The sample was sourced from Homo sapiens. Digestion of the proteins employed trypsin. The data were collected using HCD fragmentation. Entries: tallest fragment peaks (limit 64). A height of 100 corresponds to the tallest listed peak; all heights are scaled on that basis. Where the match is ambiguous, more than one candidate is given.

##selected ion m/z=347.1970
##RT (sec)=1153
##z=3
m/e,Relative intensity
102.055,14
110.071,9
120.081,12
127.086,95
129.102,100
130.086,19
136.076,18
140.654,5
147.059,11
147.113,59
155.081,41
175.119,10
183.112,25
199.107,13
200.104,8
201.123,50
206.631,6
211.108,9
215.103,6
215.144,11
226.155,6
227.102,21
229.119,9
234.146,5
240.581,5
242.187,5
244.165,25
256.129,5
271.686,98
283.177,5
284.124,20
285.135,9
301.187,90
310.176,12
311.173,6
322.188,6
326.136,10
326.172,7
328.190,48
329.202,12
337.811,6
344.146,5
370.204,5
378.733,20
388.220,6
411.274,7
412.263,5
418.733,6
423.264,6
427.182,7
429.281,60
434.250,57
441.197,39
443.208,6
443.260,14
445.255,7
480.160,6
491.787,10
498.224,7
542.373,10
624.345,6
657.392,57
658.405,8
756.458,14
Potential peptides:
- GPEVDIKGPK (prob. 0.80)
- GPQ(+0.98)VDIKGPK (prob. 0.10)
Precursor neutral mass: 1038.569 Da
Peaks accounted for for the first candidate: 147.113 (y1) | 244.165 (y2) | 301.187 (y3) | 429.281 (y4) | 215.144 (y4++) | 271.686 (y5++) | 657.392 (y6) | 329.202 (y6++) | 756.458 (y7) | 378.733 (y7++) | 443.260 (y8++) | 328.190 (y9+++) | 155.081 (b2) | 284.124 (b3) | 498.224 (b5) | 370.204 (b7++) | 129.102 (y1-H2O) | 130.086 (y1-NH3) | 226.155 (y2-H2O) | 283.177 (y3-H2O) | 411.274 (y4-H2O) | 206.631 (y4-NH3++) | 434.250 (y8-H2O++) | 127.086 (a2) | 256.129 (a3) | 199.107 (internal PE-CO) | 201.123 (internal EV-CO) | 211.108 (internal EV-H2O) | 215.103 (internal VD) | 227.102 (internal PE) | 229.119 (internal EV) | 242.187 (internal IK) | 326.136 (internal EVD-H2O) | 326.172 (internal PEV) | 344.146 (internal EVD) | 441.197 (internal PEVD) | 102.055 (E immonium)